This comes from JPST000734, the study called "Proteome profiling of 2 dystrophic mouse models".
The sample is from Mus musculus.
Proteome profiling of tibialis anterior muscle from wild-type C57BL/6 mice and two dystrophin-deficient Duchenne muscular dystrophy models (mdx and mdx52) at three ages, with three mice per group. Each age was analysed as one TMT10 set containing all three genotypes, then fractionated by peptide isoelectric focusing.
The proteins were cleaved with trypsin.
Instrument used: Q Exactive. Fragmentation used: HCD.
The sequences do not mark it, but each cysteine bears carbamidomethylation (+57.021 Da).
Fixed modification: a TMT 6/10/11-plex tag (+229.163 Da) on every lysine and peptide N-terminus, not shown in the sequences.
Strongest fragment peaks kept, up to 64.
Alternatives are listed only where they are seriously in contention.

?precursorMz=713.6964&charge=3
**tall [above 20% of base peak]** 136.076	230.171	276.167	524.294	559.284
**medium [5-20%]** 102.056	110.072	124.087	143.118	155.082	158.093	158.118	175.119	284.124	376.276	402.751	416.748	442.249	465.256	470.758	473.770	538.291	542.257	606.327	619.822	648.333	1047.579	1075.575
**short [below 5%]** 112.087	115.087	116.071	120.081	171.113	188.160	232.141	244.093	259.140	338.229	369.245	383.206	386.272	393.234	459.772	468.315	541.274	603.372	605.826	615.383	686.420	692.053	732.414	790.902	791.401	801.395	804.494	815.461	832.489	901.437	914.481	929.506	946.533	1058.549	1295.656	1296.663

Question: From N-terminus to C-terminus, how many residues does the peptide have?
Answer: A total of 17 residues.

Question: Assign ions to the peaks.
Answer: 175.119 (y1 +R), 276.167 (y2 +T), 559.284 (y5 +PGE), 901.437 (y9), 386.272 (b1 +R), 832.489 (b5), 416.748 (b5++), 946.533 (b6 +N), 473.770 (b6++), 1075.575 (b7 +E), 538.291 (b7++), 619.822 (b8++ +Y), 1295.656 (b9 +G), 648.333 (b9++), 790.902 (b12++ +IGD), 158.093 (y1-NH3), 259.140 (y2-NH3), 541.274 (y5-H2O), 542.257 (y5-NH3), 468.315 (b2-NH3), 615.383 (b3-NH3), 686.420 (b4-NH3), 815.461 (b5-NH3), 929.506 (b6-NH3), 465.256 (b6-NH3++), 1058.549 (b7-NH3), 804.494 (a5), 1047.579 (a7), 143.118 (internal GI-CO), 155.082 (internal PG), 171.113 (internal GI), 244.093 (internal EN), 284.124 (internal PGE), 102.056 (E immonium), 112.087 (R-NH3 immonium), 120.081 (F immonium), 136.076 (Y immonium), 230.171 (intact tag), 791.401 (b12++ M+1), 1296.663 (b9 M+1)

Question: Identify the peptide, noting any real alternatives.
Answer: RVFAENEYGIGDPGETR
Posterior probability: 0.99

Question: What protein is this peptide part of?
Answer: Titin (Ttn, A2ASS6), residues 21648 to 21664.

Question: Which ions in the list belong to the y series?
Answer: y1, y2, y5 and y9.